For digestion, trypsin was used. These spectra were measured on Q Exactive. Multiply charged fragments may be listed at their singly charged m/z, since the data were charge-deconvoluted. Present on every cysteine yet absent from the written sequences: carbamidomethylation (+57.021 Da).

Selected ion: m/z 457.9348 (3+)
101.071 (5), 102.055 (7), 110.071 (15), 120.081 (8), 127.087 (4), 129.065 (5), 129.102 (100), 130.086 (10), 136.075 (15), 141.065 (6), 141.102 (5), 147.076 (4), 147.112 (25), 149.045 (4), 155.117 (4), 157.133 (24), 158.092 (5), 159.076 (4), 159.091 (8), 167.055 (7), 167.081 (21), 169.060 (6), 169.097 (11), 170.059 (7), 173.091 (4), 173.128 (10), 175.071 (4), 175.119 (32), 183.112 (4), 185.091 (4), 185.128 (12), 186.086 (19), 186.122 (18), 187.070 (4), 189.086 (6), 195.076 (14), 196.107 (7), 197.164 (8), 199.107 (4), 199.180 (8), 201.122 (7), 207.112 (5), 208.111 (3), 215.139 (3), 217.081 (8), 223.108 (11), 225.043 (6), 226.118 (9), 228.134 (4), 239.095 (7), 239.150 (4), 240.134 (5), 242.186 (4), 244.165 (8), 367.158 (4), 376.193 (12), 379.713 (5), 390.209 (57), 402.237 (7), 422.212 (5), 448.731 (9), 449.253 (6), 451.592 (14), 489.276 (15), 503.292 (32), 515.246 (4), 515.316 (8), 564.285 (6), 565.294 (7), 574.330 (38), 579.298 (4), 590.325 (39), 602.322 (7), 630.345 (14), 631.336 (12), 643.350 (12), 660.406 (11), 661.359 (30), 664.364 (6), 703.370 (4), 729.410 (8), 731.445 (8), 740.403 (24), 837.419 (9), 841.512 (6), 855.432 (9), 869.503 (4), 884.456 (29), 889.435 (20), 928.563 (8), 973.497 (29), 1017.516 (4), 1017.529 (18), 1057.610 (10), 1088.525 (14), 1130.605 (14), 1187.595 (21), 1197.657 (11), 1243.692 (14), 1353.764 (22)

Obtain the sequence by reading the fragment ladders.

In neutral form, the 3+ precursor at m/z 457.9348 has a mass of 1370.783 Da.

y ions in order from the C-terminus, measured from water plus a proton (19.018):
y1 175.119: +156.101 = R
y3 390.209: +215.090 = possibly N + T, or Q + S
y4 503.292: +113.083 = L/I
y5 574.330: +71.038 = A
y6 703.370: +129.040 = E
y 889.435: +186.065 = possibly W, or A + D, or E + G
y 1017.529: +128.094 = K
y 1130.605: +113.076 = L/I
y 1243.692: +113.087 = L/I
How far from the last y ion to MH+? 128.10 = K

The b series goes from the N-terminus, and its starting value is a proton (1.007):
b2 242.186: +241.179 = possibly K + L/I
b 869.503: +627.317 = an unresolved gap

That gives KLLK<186.065>EAL<215.090>R; these steps do not settle the rest. Read L as L or I.

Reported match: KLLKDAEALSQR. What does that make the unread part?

DA weighs 186.064, for the gap of 186.065.
SQ weighs 215.091, for the gap of 215.090.
Its calculated mass is 1370.788 Da, and the precursor gives 1370.783.

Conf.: very strong
Annotation:
175.119  y1
390.209  y3
503.292  y4
574.330  y5
703.370  y6
889.435  y8
1017.529  y9
1130.605  y10
1243.692  y11
242.186  b2
869.503  b8
158.092  y1-17
841.512  a8
101.071  immonium Q
102.055  immonium E